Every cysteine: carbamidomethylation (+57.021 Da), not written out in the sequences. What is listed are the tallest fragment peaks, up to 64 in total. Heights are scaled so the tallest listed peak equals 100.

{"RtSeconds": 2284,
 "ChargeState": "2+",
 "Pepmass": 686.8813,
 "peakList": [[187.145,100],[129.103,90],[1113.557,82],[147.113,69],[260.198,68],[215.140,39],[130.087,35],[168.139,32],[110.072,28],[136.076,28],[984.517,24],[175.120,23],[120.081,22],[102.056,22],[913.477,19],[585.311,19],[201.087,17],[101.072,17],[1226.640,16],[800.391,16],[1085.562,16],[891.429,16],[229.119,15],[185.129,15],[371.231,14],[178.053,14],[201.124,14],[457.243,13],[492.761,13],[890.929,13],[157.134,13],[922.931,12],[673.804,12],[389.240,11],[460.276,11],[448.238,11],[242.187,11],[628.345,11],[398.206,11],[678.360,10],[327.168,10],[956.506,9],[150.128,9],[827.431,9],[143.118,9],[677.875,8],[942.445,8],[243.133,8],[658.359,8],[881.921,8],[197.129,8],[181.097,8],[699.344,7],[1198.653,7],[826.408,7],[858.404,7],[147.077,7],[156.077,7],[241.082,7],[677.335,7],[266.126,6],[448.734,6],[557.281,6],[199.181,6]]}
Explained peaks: 102.06 (immonium E), 129.10 (y1-H2O), 130.09 (y1-NH3), 147.11 (y1), 157.13 (a2), 185.13 (b2), 242.19 (y2-H2O), 260.20 (y2), 371.23 (y3-H2O), 389.24 (y3), 448.24 (b8-H2O²⁺), 457.24 (b8²⁺), 460.28 (y4), 492.76 (b9²⁺), 557.28 (b10²⁺), 677.88 (precursor-H2O²⁺), 678.36 (precursor-NH3²⁺), 699.34 (b6), 800.39 (b7), 913.48 (b8), 984.52 (b9), 1085.56 (a10), 1113.56 (b10), 1198.65 (a11), 1226.64 (b11)
Assignment: ALRDNETLAELK
Confidence: secure, 99%
Modified residues: none
Precursor error: +8.9 ppm
Explained intensity: 51%
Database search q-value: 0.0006
Protein's organism: Homo sapiens
Cleavage: one end was not made by the enzyme

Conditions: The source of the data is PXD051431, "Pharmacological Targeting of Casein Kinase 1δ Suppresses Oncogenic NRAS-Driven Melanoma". The sample material stems from Homo sapiens. The study asks how oncogenic NRAS Q61 mutants are stabilised in melanoma and identifies CK1δ and the deubiquitinase USP46 as regulators. Tandem affinity purification coupled to mass spectrometry was used to find interactors of FLAG-S-tagged NRAS Q61R and USP46, compared with an empty vector control, in melanoma cells. Experimental condition: strain: SK-MEL-103; material: cells; treatment: bait: FLAG-S-NRAS Q61R; extract: tandem affinity purification (anti-FLAG then S-protein). Enzyme: trypsin. Spectra were acquired by HCD fragmentation; the instrument was Q Exactive.